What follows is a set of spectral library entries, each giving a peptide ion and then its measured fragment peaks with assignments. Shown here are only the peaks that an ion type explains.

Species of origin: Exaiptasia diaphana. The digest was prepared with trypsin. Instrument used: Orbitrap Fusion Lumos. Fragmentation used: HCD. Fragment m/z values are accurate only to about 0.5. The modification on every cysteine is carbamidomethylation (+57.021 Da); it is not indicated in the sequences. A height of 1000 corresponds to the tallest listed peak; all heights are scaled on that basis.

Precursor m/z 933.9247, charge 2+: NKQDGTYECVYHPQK
#1 1497.67 : 109 [y12 iso1]
#2 1496.77 : 205 [y12]
#3 1382.67 : 111 [y11 iso1]
#4 1381.74 : 132 [y11]
#5 1224.71 : 117 [y9 iso1]
#6 1223.63 : 135 [y9]
#7 1060.58 : 216 [y8]
#8 931.52 : 116 [y7]
#9 925.30 : 191 [precursor-H2O++]
#10 771.46 : 123 [y6]
#11 672.42 : 142 [y5]
#12 509.36 : 180 [y4]
#13 491.36 : 167 [y4-H2O]
#14 486.27 : 140 [b4]
#15 373.37 : 170 [y3 iso1]
#16 372.27 : 1000 [y3]
#17 371.33 : 190 [b3]
#18 354.26 : 153 [b3-NH3 or y3-H2O]
#19 353.15 : 93 [b3-H2O]
#20 275.18 : 110 [y2]
#21 258.13 : 135 [y2-NH3]
#22 243.16 : 277 [b2]
#23 226.18 : 611 [b2-NH3]
#24 225.24 : 155 [b2-H2O]
#25 129.07 : 435 [y1-H2O]
Posterior probability: 0.99

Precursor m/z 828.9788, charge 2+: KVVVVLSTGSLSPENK
#1 1330.82 : 312 [y13]
#2 1232.72 : 295 [y12 iso1]
#3 1231.69 : 409 [y12]
#4 1133.67 : 212 [y11 iso1]
#5 1132.62 : 661 [y11]
#6 1020.53 : 269 [y10 iso1]
#7 1019.58 : 692 [y10]
#8 932.59 : 342 [y9]
#9 831.46 : 240 [y8]
#10 638.53 : 232 [b6]
#11 574.35 : 443 [y5]
#12 525.47 : 241 [b5]
#13 497.42 : 228 [a5]
#14 487.35 : 965 [y4]
#15 426.35 : 382 [b4]
#16 398.35 : 281 [a4]
#17 327.33 : 323 [b3]
#18 261.13 : 308 [y2]
#19 228.20 : 220 [b2]
#20 129.13 : 1000 [y1-H2O]
Posterior probability: 0.99

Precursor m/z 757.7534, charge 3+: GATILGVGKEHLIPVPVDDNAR
#1 1095.68 : 109 [y10]
#2 983.55 : 571 [y9 iso1]
#3 982.52 : 1000 [y9]
#4 947.64 : 95 [b19-H2O++]
#5 926.57 : 108 [b10]
#6 908.53 : 118 [y17++ or b10-H2O]
#7 787.41 : 233 [y7 iso1]
#8 786.40 : 415 [y7]
#9 645.52 : 120 [b13++]
#10 590.28 : 126 [y5]
#11 589.02 : 205 [b12++]
#12 532.52 : 306 [b11++]
#13 475.24 : 116 [y4]
#14 393.83 : 208 [y7++]
#15 360.20 : 110 [y3]
#16 343.25 : 157 [b4]
#17 325.19 : 125 [b4-H2O]
#18 315.19 : 98 [a4]
#19 230.13 : 138 [b3]
#20 212.11 : 152 [b3-H2O]
#21 175.08 : 106 [y1]
#22 129.15 : 243 [b2]
Posterior probability: 0.99